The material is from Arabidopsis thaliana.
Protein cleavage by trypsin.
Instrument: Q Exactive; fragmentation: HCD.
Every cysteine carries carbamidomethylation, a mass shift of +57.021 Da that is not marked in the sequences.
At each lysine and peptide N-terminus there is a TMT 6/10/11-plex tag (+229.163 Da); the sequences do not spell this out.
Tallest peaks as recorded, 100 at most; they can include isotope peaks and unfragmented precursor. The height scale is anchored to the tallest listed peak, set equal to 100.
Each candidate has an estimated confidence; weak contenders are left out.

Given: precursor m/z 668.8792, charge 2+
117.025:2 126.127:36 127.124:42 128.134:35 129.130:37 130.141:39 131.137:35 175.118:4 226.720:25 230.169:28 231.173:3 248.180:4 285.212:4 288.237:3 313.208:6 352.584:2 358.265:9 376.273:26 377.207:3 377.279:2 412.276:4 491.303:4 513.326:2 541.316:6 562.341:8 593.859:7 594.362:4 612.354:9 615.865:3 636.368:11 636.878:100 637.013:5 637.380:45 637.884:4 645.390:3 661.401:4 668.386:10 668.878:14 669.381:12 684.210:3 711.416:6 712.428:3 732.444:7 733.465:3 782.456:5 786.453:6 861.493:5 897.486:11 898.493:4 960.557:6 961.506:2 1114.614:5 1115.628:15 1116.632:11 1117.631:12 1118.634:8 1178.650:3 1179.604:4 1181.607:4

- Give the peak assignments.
  y1+ +K = 376.27 | y2+ +D = 491.30 | y3+ +A = 562.34 | y4+ +V = 661.40 | y5+ +A = 732.44 | y6+ +E = 861.49 | y7+ +V = 960.56 | b1+ +M[+15.9949] = 377.21 | b7+ = 961.51 | y1-H2O+ = 358.27 | b2-CH4SO+ = 412.28 | b3-CH4SO+ = 541.32 | b4-CH4SO+ = 612.35 | b5-CH4SO+ = 711.42 | b6-CH4SO+ = 782.46 | b7-CH4SO+ = 897.49 | precursor-CH4SO++ = 636.88 | precursor++ = 668.88 | cleaved tag = 230.17 | reporter ion = 126.13 | reporter ion = 127.12 | reporter ion = 128.13 | reporter ion = 129.13 | reporter ion = 130.14 | reporter ion = 131.14 | cleaved tag isotope = 231.17 | y1+ isotope = 377.28 | precursor-CH4SO++ isotope = 637.38 | precursor-CH4SO++ 2nd isotope = 637.88 | precursor++ isotope = 669.38 | b5-CH4SO+ isotope = 712.43 | b7-CH4SO+ isotope = 898.49

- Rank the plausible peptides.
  {"M[+15.9949]VEAVADK": "firm"}

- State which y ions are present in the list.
  y1, y2, y3, y4, y5, y6 and y7.

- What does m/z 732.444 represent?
  m/z 732.444 = y5+; the last 5 residues (AVADK), charge 1+.